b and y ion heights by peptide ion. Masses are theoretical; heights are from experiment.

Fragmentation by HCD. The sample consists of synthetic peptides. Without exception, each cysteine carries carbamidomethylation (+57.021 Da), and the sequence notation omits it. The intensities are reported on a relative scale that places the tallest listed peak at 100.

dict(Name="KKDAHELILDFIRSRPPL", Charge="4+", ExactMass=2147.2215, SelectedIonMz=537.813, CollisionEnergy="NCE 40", mz_array=[129.102,132.102,229.155,290.664,326.207,355.185,372.224,411.727,468.269,482.309,493.301,550.814,569.330,569.341,580.320,593.009,607.356,631.351,663.898,674.049,720.440,784.962,853.491,889.010,946.523], intensity_array=[100,39,19,7,32,9,4,9,5,4,78,20,24,24,9,7,70,9,67,19,80,69,11,7,12], label=["b2²⁺","y1","y2","b5²⁺","y3","b6²⁺","b3","b7²⁺","b8²⁺","y4","y8²⁺","y9²⁺","y14³⁺","y5","b5","y15³⁺","y10²⁺","y16³⁺","y11²⁺","y17³⁺","y12²⁺","y13²⁺","y14²⁺","y15²⁺","y16²⁺"])

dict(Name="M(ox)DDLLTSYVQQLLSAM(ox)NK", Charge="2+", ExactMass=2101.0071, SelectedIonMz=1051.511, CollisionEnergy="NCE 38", mz_array=[147.113,261.156,263.070,378.097,408.191,479.228,491.181,566.260,604.265,679.344,705.312,792.428,920.480,920.487,1048.546,1147.614,1310.677,1397.709,1498.757], intensity_array=[2,11,45,100,12,12,27,25,5,13,1,8,3,3,4,3,2,2,2], label=["y1","y2","b2","b3","y3","y4","b4","y5","b5","y6","b6","y7","y16²⁺","y8","y9","y10","y11","y12","y13"])

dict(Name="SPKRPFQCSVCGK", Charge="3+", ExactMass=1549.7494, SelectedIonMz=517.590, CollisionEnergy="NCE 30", mz_array=[147.113,157.097,185.092,204.134,235.148,364.165,421.238,463.233,469.288,501.253,541.742,544.769,550.265,594.303,619.792,674.318,683.840,702.829,710.296,732.366], intensity_array=[69,31,29,23,7,38,8,5,7,5,9,13,22,25,25,13,100,9,27,27], label=["y1","b3²⁺","b2","y2","b4²⁺","y3","b7²⁺","y4","b4","b8²⁺","y9²⁺","b9²⁺","y5","b10²⁺","y10²⁺","b11²⁺","y11²⁺","b12²⁺","y6","y12²⁺"])

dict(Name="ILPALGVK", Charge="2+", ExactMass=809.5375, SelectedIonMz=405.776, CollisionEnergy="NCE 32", mz_array=[147.113,227.175,246.181,292.692,303.203,349.234,416.287,487.324,584.377,697.461], intensity_array=[11,14,3,39,20,1,27,24,100,4], label=["y1","b2","y2","y6²⁺","y3","y7²⁺","y4","y5","y6","y7"])

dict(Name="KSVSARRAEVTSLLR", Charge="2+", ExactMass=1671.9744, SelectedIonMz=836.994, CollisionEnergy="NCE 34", mz_array=[175.119,288.203,401.287,488.319,493.281,600.862,629.373,636.381,679.897,688.435,693.397,729.431,749.939,785.474,817.478,856.511,888.515,985.554,1044.616,1498.870], intensity_array=[100,9,6,5,11,8,26,12,10,30,10,7,41,14,8,6,27,9,12,11], label=["y1","y2","y3","y4","b9²⁺","y10²⁺","b6","y11²⁺","y12²⁺","y6","b13²⁺","y13²⁺","b14²⁺","b7","y7","b8","y8","b9","y9","b14"])

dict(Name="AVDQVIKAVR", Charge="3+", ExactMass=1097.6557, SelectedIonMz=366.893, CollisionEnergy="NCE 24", mz_array=[171.113,175.119,237.163,274.187,286.140,293.705,343.240,345.224,407.269,464.782,473.319,514.317,586.404,685.472,754.446,813.531,928.557], intensity_array=[8,3,1,1,1,1,4,6,10,100,13,27,19,15,1,1,1], label=["b2","y1","y4²⁺","y2","b3","y5²⁺","y6²⁺","y3","y7²⁺","y8²⁺","y4","y9²⁺","y5","y6","b7","y7","y8"])

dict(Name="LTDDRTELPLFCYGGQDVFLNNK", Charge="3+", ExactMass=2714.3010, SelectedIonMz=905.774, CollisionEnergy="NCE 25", mz_array=[147.113,215.139,261.156,375.199,472.738,488.283,521.264,577.806,601.294,627.809,635.351,651.340,707.825,731.356,734.420,781.359,812.887,831.384,841.398,849.446,886.427,944.468,977.505,991.452,1034.526,1040.986,1091.548,1114.520,1154.605,1254.611,1301.674,1414.642,1461.704,1561.710], intensity_array=[7,5,23,43,7,43,30,29,5,11,50,31,22,46,14,12,11,27,15,25,41,100,10,5,29,9,88,9,46,45,37,21,15,8], label=["y1","b2","y2","y3","b8²⁺","y4","b9²⁺","b10²⁺","b5","y11²⁺","y5","b11²⁺","y12²⁺","b12²⁺","y6","y13²⁺","b13²⁺","b7","b14²⁺","y7","y15²⁺","b8","y8","b17²⁺","y9","b18²⁺","y10","b19²⁺","b10","y11","b11","y12","b12","y13"])

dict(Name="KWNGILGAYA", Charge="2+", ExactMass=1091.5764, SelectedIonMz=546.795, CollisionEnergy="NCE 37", mz_array=[253.118,300.169,315.182,429.224,486.246,599.330,712.414,769.436,840.473,1003.536], intensity_array=[100,4,6,4,10,49,12,56,69,4], label=["y2","b5²⁺","b2","b3","b4","b5","b6","b7","b8","b9"])

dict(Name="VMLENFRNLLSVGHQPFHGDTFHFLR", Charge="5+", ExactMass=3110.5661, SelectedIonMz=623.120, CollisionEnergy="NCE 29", mz_array=[175.119,231.116,286.669,344.200,377.189,410.727,435.271,496.751,546.936,559.295,565.281,565.943,572.330,598.966,615.837,627.976,665.671,687.341,726.374,819.900,842.436,848.411,923.465,941.461,992.495], intensity_array=[29,99,17,17,10,13,11,20,13,12,23,13,18,13,100,40,22,65,20,18,16,49,22,28,21], label=["y1","b2","y4²⁺","b3","y9³⁺","y6²⁺","y3","y8²⁺","y13³⁺","b9²⁺","y9²⁺","y14³⁺","y4","y15³⁺","b10²⁺","y16³⁺","y17³⁺","y11²⁺","b19³⁺","y13²⁺","y21³⁺","y14²⁺","y23³⁺","y16²⁺","y8"])

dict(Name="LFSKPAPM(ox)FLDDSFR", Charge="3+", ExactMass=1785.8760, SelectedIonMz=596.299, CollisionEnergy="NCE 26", mz_array=[175.119,261.160,287.173,320.140,322.187,322.692,348.192,371.218,376.682,409.219,444.736,450.217,476.287,518.270,523.734,524.246,572.261,573.340,574.812,607.779,632.326,639.273,644.377,656.306,720.353,741.429,752.357,763.869,837.403,888.465,899.426,1035.533,1046.461,1143.514,1214.551,1311.604], intensity_array=[2,32,1,1,1,1,3,8,3,10,16,2,1,7,1,13,30,1,1,1,1,50,8,33,7,1,21,100,35,8,19,5,2,4,1,6], label=["y1","b2","b5²⁺","y5²⁺","y2","b6²⁺","b3","b7²⁺","y6²⁺","y3","b8²⁺","y7²⁺","b4","b9²⁺","y8²⁺","y4","y9²⁺","b5","b10²⁺","y10²⁺","b11²⁺","y5","b6","y11²⁺","y12²⁺","b7","y6","y13²⁺","y14²⁺","b8","y7","b9","y8","y9","y10","y11"])